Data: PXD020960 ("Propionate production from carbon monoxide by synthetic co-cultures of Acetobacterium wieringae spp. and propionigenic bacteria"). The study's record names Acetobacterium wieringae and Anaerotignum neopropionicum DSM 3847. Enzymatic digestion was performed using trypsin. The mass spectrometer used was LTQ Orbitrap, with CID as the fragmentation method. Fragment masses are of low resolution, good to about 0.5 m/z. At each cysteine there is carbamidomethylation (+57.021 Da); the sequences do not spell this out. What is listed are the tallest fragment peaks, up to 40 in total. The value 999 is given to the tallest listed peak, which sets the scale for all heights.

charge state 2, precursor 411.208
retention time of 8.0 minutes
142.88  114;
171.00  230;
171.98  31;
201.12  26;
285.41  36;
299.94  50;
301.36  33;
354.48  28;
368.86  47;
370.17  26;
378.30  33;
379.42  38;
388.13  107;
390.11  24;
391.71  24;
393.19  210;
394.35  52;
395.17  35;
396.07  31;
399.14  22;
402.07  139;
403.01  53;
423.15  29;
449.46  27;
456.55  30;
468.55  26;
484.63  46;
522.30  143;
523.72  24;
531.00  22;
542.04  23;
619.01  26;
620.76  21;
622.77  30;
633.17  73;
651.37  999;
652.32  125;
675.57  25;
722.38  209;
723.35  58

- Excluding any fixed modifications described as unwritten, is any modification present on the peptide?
  Yes, record oxidation on M5.

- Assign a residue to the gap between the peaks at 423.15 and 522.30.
  Difference 99.15, in line with valine (V) (residue mass 99.07).

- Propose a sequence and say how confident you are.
  VAEVM(ox)EK, 98%

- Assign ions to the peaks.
  423.15 [y3] | 522.30 [y4] | 651.37 [y5] | 722.38 [y6] | 171.00 [b2] | 402.07 [p-18^2] | 652.32 [y5 M+1] | 723.35 [y6 M+1]

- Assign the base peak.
  The signal at m/z 651.37 is annotated y5: the last 5 residues (EVMEK), charge 1+.

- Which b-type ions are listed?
  b2.